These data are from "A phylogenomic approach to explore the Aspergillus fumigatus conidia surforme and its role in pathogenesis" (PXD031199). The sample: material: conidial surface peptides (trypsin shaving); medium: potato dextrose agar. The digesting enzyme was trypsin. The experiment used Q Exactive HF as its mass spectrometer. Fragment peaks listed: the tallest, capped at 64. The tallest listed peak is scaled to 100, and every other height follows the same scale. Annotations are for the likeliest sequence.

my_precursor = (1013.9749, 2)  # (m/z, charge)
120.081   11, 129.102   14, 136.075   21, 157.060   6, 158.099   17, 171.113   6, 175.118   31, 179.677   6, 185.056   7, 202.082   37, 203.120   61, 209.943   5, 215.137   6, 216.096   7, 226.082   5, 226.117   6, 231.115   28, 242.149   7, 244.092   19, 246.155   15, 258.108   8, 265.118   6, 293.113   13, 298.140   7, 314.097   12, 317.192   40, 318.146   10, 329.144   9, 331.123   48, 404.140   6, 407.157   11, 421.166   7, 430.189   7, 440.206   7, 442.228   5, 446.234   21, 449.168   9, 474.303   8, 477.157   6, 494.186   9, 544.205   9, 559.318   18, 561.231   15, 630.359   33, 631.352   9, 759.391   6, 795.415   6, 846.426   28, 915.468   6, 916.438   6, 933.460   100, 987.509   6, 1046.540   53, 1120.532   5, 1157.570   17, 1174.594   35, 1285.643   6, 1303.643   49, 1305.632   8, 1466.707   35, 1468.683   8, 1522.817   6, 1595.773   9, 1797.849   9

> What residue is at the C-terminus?
Arginine (R)

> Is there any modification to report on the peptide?
None to report.

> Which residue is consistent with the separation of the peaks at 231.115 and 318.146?
The gap comes to 87.031. The residue that fits is serine (S), residue mass 87.032.

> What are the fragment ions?
136.08: Imm-Y, 175.12: y(1), 202.08: SN internal, 203.12: a(2), 216.10: NE-CO internal, 226.08: NE-H2O internal, 231.12: b(2), 242.15: QL internal, 244.09: NE internal, 246.16: y(2), 258.11: EQ internal, 265.12: EY-CO internal, 293.11: EY internal, 317.19: y(3), 318.15: b(3), 331.12: SNE internal, 407.16: NEY internal, 430.19: VSNE internal, 446.23: y(4), 494.19: SNEY internal, 544.21: b(5)-NH3, 559.32: y(5), 561.23: b(5), 630.36: y(6), 759.39: y(7), 846.43: y(8), 916.44: y(9)-NH3, 933.46: y(9), 1046.54: y(10), 1157.57: y(11)-NH3, 1174.59: y(11), 1285.64: y(12)-H2O, 1303.64: y(12), 1466.71: y(13)

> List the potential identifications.
MVSNEYEQLSSEALEAAR
Reliability: very high, 99%

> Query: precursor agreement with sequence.
The m/z calculates to 1013.9729, so the error is +1.9 ppm.

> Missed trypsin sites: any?
No missed cleavages.

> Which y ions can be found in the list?
y1, y2, y3, y4, y5, y6, y7, y8, y9, y10, y11, y12 and y13.